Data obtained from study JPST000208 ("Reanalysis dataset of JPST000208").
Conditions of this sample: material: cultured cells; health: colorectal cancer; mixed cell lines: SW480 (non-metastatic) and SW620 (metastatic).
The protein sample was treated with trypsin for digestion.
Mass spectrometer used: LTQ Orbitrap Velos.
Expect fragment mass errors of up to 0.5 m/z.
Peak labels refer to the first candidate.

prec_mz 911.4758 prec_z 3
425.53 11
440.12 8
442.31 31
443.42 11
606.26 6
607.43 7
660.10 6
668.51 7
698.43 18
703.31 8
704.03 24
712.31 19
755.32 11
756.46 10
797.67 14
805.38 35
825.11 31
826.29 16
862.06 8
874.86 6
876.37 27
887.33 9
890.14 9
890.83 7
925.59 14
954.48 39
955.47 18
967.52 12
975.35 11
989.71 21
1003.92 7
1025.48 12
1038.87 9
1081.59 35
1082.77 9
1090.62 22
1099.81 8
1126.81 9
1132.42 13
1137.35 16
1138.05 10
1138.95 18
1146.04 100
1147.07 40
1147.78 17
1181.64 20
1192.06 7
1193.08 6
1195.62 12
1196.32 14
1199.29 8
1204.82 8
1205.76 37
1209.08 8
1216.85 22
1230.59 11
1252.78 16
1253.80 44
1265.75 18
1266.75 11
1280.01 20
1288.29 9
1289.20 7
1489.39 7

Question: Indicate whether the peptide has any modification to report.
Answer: Yes. To report: carbamidomethylation on C7.

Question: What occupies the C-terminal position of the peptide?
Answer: Arginine, written R.

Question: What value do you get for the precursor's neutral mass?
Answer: 2731.406 Da = 3 × (m/z − 1.00728).

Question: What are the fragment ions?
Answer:
y4	442.31
y7	755.32
y16(2+)	890.14
y22(2+)	1204.82
b8	825.11
b13(2+)	712.31
b18(2+)	989.71
b18(3+)	660.10
b19(2+)	1025.48
b20(2+)	1081.59
b21(2+)	1146.04
b23(2+)	1230.59
b13-18(2+)	703.31
b9 or y17(2+)	954.48
b24(2+) or y24-18(2+)	1280.01
y4+i	443.42
b8+i	826.29

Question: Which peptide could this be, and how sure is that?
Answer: RAPPGGC[+57.0215]EERELALALQEALEPAVR
Estimated probability: 0.90

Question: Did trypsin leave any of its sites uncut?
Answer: Yes: after R1 and R10 (2 in all).

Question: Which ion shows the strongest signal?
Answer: m/z 1146.04 is assigned as b21(2+), that is, the first 21 residues (RAPPGGCEERELALALQEALE), charge 2+.

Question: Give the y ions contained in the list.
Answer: y4, y7, y16 and y22.